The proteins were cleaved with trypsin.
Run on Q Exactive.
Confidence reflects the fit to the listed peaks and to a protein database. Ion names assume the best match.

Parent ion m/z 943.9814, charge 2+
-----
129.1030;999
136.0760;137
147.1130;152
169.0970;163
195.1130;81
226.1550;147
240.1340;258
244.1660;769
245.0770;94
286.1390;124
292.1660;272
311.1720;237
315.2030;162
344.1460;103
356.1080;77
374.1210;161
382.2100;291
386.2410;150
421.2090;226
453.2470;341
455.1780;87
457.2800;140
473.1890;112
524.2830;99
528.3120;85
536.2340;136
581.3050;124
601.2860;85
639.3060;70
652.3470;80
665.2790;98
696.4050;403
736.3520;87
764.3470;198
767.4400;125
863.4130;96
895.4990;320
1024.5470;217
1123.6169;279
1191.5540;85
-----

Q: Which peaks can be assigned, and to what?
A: 147.1130 [y1 +K]; 244.1660 [y2 +P]; 315.2030 [y3 +A]; 386.2410 [y4 +A]; 457.2800 [y5 +A]; 528.3120 [y6 +A]; 696.4050 [y8 +PA]; 767.4400 [y9 +A]; 895.4990 [y11 +GA]; 1024.5470 [y12 +E]; 1123.6169 [y13 +V]; 292.1660 [b2 +YK]; 421.2090 [b3 +E]; 536.2340 [b4 +D]; 665.2790 [b5 +E]; 764.3470 [b6 +V]; 863.4130 [b7 +V]; 1191.5540 [b11]; 129.1030 [y1-H2O]; 226.1550 [y2-H2O]; 736.3520 [a6]; 169.0970 [int(AP)]; 240.1340 [int(AAP)]; 245.0770 [int(ED)]; 286.1390 [int(VEG)]; 311.1720 [int(AAPA)]; 344.1460 [int(DEV)]; 356.1080 [int(EDE-H2O)]; 374.1210 [int(EDE)]; 382.2100 [int(PAAAA)]; 453.2470 [int(PAAAAA)]; 473.1890 [int(EDEV)]; 136.0760 [imm. Y]

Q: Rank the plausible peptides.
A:
* YKEDEVVEGAAPAAAAAPK 99%

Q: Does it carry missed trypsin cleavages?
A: The enzyme failed to cut after K2, giving a count of 1.

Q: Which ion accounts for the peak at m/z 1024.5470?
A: What appears at m/z 1024.5470 is y12, namely the last 12 residues (EGAAPAAAAAPK), charge 1+.